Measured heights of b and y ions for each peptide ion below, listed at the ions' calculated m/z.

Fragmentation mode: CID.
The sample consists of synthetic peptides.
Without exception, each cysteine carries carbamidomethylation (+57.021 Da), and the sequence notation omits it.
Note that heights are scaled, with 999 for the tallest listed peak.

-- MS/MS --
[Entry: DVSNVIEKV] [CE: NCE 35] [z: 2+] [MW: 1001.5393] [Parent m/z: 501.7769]
mz	relative abundance	label
215.10	360	b2
246.18	190	y2
302.13	90	b3
375.22	140	y3
394.73	50	y7 2+
416.18	30	b4
443.24	999	b8 2+
488.31	250	y4
515.25	330	b5
587.38	40	y5
628.33	220	b6
701.42	120	y6
757.37	330	b7
788.45	919	y7
885.47	460	b8

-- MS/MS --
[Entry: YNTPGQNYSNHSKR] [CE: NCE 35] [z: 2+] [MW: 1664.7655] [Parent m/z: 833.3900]
mz	relative abundance	label
278.11	60	b2
379.16	40	b3
390.25	90	y3
527.30	130	y4
533.24	30	b5
595.79	80	y10 2+
641.35	110	y5
644.31	999	y11 2+
661.29	10	b6
694.84	340	y12 2+
728.38	180	y6
746.33	20	b13 2+
751.86	80	y13 2+
775.34	60	b7
891.44	110	y7
938.40	40	b8
1005.49	180	y8
1025.43	20	b9
1133.54	60	y9
1139.48	30	b10
1190.57	90	y10
1276.53	80	b11
1287.62	340	y11
1363.57	20	b12
1388.67	40	y12
1491.66	110	b13

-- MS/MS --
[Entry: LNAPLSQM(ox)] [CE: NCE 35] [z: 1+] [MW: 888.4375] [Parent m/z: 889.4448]
mz	relative abundance	label
294.11	20	y2
381.14	80	y3
494.23	20	y4
509.31	70	b5
591.28	999	y5
596.34	50	b6
662.32	420	y6
724.40	220	b7
776.36	10	y7

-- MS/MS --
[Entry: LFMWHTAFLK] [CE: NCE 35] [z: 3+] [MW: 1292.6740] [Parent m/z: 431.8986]
mz	relative abundance	label
261.16	180	b2
358.17	30	b5 2+
407.27	10	y3
451.75	50	y7 2+
517.75	999	b8 2+
574.29	60	b9 2+
590.80	210	y9 2+
716.41	20	y6

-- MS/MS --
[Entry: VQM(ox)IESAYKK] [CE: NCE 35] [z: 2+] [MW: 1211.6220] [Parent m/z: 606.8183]
mz	relative abundance	label
228.13	307	b2
275.21	77	y2
375.17	192	b3
438.27	77	y3
488.25	77	b4
493.25	346	y8 2+
509.31	77	y4
557.28	577	y9 2+
596.34	307	y5
617.30	38	b5
725.38	384	y6
775.37	38	b7
838.47	538	y7
938.43	154	b8
985.50	999	y8
1066.52	38	b9

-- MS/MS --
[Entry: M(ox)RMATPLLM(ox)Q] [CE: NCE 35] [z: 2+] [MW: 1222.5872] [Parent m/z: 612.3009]
mz	relative abundance	label
294.11	669	y2
304.14	30	b2
407.20	410	y3
409.21	40	b7 2+
435.18	40	b3
465.75	290	b8 2+
506.22	360	b4
520.28	50	y4
539.27	999	b9 2+
607.27	90	b5
617.33	210	y5
704.32	20	b6
718.38	250	y6
789.42	30	y7
817.41	519	b7
920.46	60	y8
930.49	979	b8
1076.56	110	y9
1077.53	509	b9

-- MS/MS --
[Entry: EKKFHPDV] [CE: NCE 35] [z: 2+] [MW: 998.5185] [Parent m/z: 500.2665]
mz	relative abundance	label
233.11	30	y2
258.14	20	b2
330.17	729	y3
371.70	60	y6 2+
384.21	10	b6 2+
386.24	30	b3
435.75	430	y7 2+
441.73	999	b7 2+
467.22	100	y4
533.31	20	b4
614.29	90	y5
670.37	340	b5
742.39	220	y6
767.42	10	b6
882.45	20	b7

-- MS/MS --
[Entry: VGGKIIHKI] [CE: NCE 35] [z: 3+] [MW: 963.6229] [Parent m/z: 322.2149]
mz	relative abundance	label
157.10	30	b2
260.20	10	y2
312.22	10	y5 2+
376.26	20	y6 2+
397.26	40	y3
404.77	180	y7 2+
417.27	60	b8 2+
433.28	999	y8 2+